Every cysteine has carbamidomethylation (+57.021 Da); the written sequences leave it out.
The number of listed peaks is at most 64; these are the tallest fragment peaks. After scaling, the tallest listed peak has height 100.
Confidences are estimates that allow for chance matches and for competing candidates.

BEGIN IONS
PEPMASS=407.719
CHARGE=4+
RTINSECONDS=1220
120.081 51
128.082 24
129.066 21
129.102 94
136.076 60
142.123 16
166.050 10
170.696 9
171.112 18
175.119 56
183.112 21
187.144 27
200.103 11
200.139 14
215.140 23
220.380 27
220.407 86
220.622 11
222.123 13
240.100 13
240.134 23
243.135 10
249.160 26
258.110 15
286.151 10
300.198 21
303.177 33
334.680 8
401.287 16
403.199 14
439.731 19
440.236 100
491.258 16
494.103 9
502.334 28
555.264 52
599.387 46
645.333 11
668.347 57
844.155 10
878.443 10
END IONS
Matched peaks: y3 = 440.236, Y immonium = 136.076, y5 = 668.347, y1 = 175.119, y4 = 555.264, y2 = 303.177, internal LE-CO = 215.140, a3 = 300.198, y7-NH3++ = 439.731, b4 = 491.258, internal EQ = 258.110, internal EQ-H2O = 240.100, y3++ = 220.622, b2 = 200.103, y7-NH3 = 878.443, internal LE = 243.135, y2-NH3 = 286.151, y5++ = 334.680
Peptide matches:
1. AQKYLEQVLDHQR (confidence 0.99)
Modified residues: none
Formula: C71H114N22O22
Calculated monoisotopic mass: 1626.8478 Da
Backbone bonds with an ion: 7 of 12
Protein: Large ribosomal subunit protein uL22A (RPL17A, P05740)
Protein positions: 44-56
Organism: Saccharomyces cerevisiae
Neutral mass: 1626.847 Da
Order not fixed by the main ion series: A1-Q2, K3-Y4, L5-V8

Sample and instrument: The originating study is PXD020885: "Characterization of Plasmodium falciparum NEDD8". The sample material stems from Saccharomyces cerevisiae. Enzymatic digestion was performed using trypsin. These are HCD spectra acquired on Q Exactive HF.